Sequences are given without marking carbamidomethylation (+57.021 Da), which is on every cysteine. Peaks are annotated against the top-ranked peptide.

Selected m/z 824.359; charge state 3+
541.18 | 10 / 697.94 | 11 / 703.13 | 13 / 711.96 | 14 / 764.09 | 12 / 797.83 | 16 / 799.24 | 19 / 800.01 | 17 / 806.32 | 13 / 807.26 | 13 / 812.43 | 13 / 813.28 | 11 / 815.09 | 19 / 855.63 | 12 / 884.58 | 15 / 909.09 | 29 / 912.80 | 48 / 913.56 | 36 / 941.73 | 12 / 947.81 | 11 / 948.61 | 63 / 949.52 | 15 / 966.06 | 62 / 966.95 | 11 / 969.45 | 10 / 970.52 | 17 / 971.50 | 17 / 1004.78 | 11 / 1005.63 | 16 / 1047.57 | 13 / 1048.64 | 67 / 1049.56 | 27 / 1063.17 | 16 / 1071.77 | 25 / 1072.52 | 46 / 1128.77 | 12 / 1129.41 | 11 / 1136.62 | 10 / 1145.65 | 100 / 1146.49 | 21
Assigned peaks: y4 = 541.18 | b15(2+) = 909.09 | b16(2+) = 966.06 | b17-H2O(2+) = 1005.63 | b9-NH3 = 1047.57 | b18-H2O(2+) = 1063.17 | y9 = 1129.41 | b19-H2O(2+) = 1136.62 | b19(2+) = 1145.65
Possible identities:
1. QLHEQELDAFMSNICNPDFY	highly likely
Chemical formula: C108H155N27O36S2
Theoretical neutral mass: 2470.0569 Da
Matched intensity: 29%
Bonds covered: 4 of 19
Measured neutral mass: 2470.055 Da
Order taken from the database: Q1-M11, S12-C15, P17-F19

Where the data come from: The biological source of the sample is Magallana gigas. The study asks how hypoxia-reoxygenation stress changes mitochondrial function and the mitochondrial proteome and phosphoproteome of the hypoxia-tolerant Pacific oyster. Gill mitochondria from oysters exposed to normoxia (control), 24 h hypoxia, or hypoxia followed by 1 h reoxygenation were analysed. Total mitochondrial proteome (n=3 per condition) and phosphoprotein-enriched fractions (n=5 per condition) were measured. Sample details: material: gill mitochondria; extract: phosphoprotein-enriched mitochondrial proteins. The protease here was trypsin. Fragment tolerance: 0.5 m/z.